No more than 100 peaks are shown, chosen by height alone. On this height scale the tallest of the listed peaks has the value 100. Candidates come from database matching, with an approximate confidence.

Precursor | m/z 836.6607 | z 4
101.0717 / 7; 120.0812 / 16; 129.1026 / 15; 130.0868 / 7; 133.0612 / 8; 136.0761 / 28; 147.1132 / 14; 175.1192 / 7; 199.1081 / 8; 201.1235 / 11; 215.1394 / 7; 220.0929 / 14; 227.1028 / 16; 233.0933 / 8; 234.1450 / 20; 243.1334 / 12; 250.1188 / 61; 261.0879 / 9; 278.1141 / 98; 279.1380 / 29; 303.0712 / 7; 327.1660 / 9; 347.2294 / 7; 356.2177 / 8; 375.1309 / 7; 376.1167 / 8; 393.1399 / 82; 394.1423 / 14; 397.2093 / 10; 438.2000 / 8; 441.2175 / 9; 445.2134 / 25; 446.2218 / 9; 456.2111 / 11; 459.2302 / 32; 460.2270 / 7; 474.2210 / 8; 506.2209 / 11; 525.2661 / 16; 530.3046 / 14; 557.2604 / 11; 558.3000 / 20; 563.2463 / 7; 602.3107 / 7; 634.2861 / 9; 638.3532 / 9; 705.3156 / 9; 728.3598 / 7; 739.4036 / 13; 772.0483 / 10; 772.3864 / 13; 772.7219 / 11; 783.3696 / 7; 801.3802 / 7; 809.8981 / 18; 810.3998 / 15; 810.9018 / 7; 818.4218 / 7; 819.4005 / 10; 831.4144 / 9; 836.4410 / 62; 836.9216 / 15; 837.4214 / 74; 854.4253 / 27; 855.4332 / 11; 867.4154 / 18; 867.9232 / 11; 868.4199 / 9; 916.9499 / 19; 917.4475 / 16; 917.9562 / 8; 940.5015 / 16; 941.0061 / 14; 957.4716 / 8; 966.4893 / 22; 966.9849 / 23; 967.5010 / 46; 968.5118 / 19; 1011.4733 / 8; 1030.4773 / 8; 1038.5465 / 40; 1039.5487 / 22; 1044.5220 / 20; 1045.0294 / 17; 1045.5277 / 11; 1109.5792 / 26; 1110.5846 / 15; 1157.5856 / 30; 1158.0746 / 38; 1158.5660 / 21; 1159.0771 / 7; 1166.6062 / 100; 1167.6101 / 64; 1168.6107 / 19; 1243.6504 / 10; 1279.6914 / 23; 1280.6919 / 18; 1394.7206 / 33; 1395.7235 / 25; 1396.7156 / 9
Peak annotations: y21²⁺ (1157.5856), y17²⁺+i (966.9849), y17²⁺ (966.4893), y19²⁺ (1044.5220), y2 (234.1450), y16²⁺ (916.9499), y14²⁺ (809.8981), y15²⁺ (867.4154), y19²⁺+i (1045.0294), y16²⁺+i (917.4475), y14²⁺+i (810.3998), y1-H2O (129.1026), y1 (147.1132), y21³⁺+i (772.3864), y15²⁺+i (867.9232), b5-H2O (456.2111), y19²⁺+2i (1045.5277), y21³⁺+2i (772.7219), y21³⁺ (772.0483), b4-H2O (327.1660), y15²⁺+2i (868.4199), b10 (1030.4773), y26³⁺ (957.4716), b5 (474.2210), y16²⁺+2i (917.9562), y1-NH3 (130.0868), imm. Q (101.0717), y14²⁺+2i (810.9018), y14-NH3²⁺ (801.3802), y3 (347.2294)
Proposed sequence: AATTEPETTQPEGVVVN[Deamidated]GREEEQTAEEILSK
ID confidence: fairly high
Competing matches: none close
Modifications: deamidation on N17
Formula: C139H227N37O58
Precursor mass error: +5.6 ppm
Explained intensity: 21%
Bonds covered: 10 of 30
From protein: Beta-adducin (ADD2, P35612)
Stretches of unproven order: A1-E5, P6-Q10, P11-E12, G13-V14, G18-I28

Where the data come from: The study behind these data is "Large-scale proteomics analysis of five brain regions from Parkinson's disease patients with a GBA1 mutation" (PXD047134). Organism(s): Homo sapiens. Recorded for this sample: material: brain tissue; clinical group: idiopathic Parkinson's disease. Digestion of the proteins employed trypsin. MS/MS on Q Exactive HF, fragmentation by HCD.